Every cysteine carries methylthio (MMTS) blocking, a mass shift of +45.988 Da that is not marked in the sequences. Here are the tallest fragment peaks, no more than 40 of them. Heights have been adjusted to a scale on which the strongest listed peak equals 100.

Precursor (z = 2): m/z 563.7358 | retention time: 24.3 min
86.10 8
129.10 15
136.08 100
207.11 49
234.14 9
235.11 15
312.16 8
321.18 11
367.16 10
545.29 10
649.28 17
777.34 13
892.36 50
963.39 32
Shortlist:
- YADQDETER | 0.99
PTMs: none
Formula: C45H67N13O21
Calculated monoisotopic mass: 1125.4574 Da
Error: -0.4 ppm
Bonds covered: 4 of 8
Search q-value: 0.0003
Protein's organism: Saccharomyces cerevisiae
Precursor neutral mass: 1125.457 Da
Order not fixed by the main ion series: D5-R9
Peak assignments:
- 136.08: imm. Y
- 207.11: a2
- 235.11: b2
- 649.28: y5
- 777.34: y6
- 892.36: y7
- 963.39: y8

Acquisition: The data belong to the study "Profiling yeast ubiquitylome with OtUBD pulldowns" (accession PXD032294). Taxon: Saccharomyces cerevisiae. Recorded for this sample: material: whole cell lysate, affinity pulldown eluate; medium: YPD; time: mid-exponential phase. Peptides were generated by digestion with trypsin. Instrument | Q Exactive.